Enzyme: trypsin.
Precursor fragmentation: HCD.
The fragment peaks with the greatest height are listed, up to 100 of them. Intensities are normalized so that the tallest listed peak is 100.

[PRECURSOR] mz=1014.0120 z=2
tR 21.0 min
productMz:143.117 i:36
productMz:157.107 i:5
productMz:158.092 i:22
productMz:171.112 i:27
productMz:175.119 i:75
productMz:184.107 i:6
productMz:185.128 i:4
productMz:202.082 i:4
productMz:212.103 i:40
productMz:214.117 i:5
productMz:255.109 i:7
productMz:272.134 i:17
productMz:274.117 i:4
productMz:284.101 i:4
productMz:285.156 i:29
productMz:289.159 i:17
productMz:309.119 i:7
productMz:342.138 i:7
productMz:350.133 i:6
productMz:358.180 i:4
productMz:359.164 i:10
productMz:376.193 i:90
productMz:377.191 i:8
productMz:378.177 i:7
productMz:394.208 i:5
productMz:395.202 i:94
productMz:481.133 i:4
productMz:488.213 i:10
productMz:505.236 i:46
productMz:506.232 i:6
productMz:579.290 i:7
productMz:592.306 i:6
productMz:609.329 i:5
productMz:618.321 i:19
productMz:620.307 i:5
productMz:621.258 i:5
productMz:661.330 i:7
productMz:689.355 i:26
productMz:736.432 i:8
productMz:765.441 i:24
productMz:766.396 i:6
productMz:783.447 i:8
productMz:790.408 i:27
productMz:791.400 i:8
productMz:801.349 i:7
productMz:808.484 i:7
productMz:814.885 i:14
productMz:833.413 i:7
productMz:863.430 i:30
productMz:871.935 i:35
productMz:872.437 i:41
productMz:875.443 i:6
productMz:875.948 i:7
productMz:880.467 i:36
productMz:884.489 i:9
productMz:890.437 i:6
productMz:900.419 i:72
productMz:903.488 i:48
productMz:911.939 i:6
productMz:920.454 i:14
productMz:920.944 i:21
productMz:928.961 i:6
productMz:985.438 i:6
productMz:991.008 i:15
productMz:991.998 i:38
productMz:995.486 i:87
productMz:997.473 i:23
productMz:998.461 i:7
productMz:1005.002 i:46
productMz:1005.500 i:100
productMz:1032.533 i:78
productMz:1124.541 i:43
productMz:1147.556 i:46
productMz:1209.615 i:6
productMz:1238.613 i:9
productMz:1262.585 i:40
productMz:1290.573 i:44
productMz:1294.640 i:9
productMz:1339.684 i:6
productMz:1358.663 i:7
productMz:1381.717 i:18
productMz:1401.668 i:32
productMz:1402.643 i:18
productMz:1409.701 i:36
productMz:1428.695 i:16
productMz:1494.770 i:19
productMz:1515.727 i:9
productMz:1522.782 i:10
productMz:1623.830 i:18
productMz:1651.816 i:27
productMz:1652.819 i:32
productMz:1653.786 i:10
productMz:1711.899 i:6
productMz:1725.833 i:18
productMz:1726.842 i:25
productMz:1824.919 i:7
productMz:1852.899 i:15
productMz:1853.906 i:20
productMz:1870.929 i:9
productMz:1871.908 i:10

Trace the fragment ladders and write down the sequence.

The 2+ precursor at m/z 1014.0120 corresponds to a neutral mass of 2026.009 Da.

y fragments, read from the C-terminus, starting with one water and one proton (19.018):
y1 175.119: +156.101 = R
y2 289.159: +114.040 = N
y3 376.193: +87.034 = S
y4 505.236: +129.043 = E
y5 618.321: +113.085 = L/I
y6 689.355: +71.034 = A
y7 790.408: +101.053 = T
y8 903.488: +113.080 = L/I
y9 1032.533: +129.045 = E
y10 1147.556: +115.023 = D
y11 1262.585: +115.029 = D
Whole peptide (MH+) minus the last y ion: 764.43 = unidentified residues

b ladder from the N-terminus, baseline proton = 1.007:
b2 171.112: +170.105 = a gap, perhaps A + V, or G + L/I
b3 285.156: +114.044 = N
b(n) 609.329: +324.173 = unidentified residues
b(n) 765.441: +156.112 = R
b(n) 880.467: +115.026 = D
b(n) 995.486: +115.019 = D
b(n) 1124.541: +129.055 = E
b(n) 1409.701: +285.160 = a gap, perhaps E + R, or V + W
b(n) 1522.782: +113.081 = L/I
b(n) 1651.816: +129.034 = E
b(n) 1852.899: +201.083 = a gap, perhaps N + S
What remains between the final b ion and the whole peptide (MH+, less water)? 156.11 = R

These singly charged ions give only part of the sequence: [170.105 Da]N[324.173 Da]RDDELTALESNR. Any L could be I.

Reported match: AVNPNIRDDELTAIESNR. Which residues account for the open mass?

- AV: calculated 170.106, observed 170.105
- PNI: calculated 324.180, observed 324.173
Peptide mass: 2026.008 Da (calculated).

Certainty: 0.99
Fragment matches:
143.12,a2
157.11,y1-H2O
158.09,y1-NH3
171.11,b2
175.12,y1
184.11,int(NP-CO)
185.13,int(AI)
202.08,int(SN)
212.10,int(NP)
214.12,int(VN)
272.13,y2-NH3
285.16,b3
289.16,y2
358.18,y3-H2O
359.16,y3-NH3
376.19,y3
488.21,y4-NH3
505.24,y4
592.31,b6-NH3
609.33,b6
618.32,y5
661.33,b12-NH3++
689.36,y6
765.44,b7
766.40,y13++
790.41,y7
863.43,b8-NH3
871.94,y15++
872.44,y15++ M+1
880.47,b8
903.49,y8
920.45,y16-NH3++
928.96,y16++
995.49,b9
1005.00,prec-H2O++
1005.50,prec-NH3++
1032.53,y9
1124.54,b10
1147.56,y10
1262.59,y11
1401.67,y12-NH3
1409.70,b13
1522.78,b14
1623.83,a15
1651.82,b15
1652.82,b15 M+1
1725.83,y15-NH3
1726.84,y15-NH3 M+1
1852.90,b17
1853.91,b17 M+1